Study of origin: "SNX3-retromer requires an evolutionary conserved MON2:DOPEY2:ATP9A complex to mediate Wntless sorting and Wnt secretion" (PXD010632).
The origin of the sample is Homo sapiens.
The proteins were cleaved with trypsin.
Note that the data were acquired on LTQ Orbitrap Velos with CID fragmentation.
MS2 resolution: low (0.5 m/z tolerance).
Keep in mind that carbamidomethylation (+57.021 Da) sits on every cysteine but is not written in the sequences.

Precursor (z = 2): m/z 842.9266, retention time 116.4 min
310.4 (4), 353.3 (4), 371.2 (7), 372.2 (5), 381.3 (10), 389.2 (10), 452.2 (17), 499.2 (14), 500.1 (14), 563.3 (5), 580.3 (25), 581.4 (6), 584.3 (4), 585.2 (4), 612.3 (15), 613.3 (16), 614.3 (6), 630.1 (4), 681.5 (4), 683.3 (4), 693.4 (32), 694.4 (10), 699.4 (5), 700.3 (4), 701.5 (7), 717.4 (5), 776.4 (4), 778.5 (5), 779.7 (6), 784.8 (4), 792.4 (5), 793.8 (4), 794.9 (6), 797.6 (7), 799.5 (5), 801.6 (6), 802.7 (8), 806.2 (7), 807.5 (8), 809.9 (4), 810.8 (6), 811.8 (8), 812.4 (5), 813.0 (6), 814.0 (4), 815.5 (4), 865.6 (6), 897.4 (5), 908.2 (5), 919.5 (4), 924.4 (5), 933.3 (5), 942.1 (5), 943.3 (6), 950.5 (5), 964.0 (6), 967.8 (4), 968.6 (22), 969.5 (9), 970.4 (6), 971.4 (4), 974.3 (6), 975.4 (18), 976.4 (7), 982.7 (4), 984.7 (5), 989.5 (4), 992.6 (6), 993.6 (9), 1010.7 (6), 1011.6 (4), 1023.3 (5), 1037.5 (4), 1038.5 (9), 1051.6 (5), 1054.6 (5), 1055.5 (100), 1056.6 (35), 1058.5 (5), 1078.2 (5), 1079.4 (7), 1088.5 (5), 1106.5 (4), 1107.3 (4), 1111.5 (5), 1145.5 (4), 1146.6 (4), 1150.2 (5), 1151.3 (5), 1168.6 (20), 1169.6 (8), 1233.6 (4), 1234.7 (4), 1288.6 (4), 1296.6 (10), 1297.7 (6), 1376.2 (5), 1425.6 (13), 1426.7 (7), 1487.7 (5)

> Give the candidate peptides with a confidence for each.
QMEQISQFLQAAER(+6)
Probability correct: 99%

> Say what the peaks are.
ion	m/z
y3	381.3
y4	452.2
y5	580.3
y6	693.4
y8	968.6
y9	1055.5
y10	1168.6
y11	1296.6
y12	1425.6
b3	389.2
b6	717.4
b10	1233.6
y5-NH3	563.3
y8-H2O	950.5
y9-H2O	1037.5
y9-NH3	1038.5
b4-H2O	499.2
b4-NH3	500.1
b5-H2O	612.3
b5-NH3	613.3
b6-H2O	699.4
b8-H2O	974.3
b8-NH3	975.4
b9-NH3	1088.5
b13-NH3	1487.7
y5 13C	581.4
b5-NH3 13C	614.3
y6 13C	694.4
y8 13C	969.5
b8-NH3 13C	976.4
y9 13C	1056.6
y10 13C	1169.6
b10 13C	1234.7
y11 13C	1297.7
y12 13C	1426.7

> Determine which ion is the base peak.
For m/z 1055.5, the assignment is y9: the last 9 residues (SQFLQAAER), charge 1+.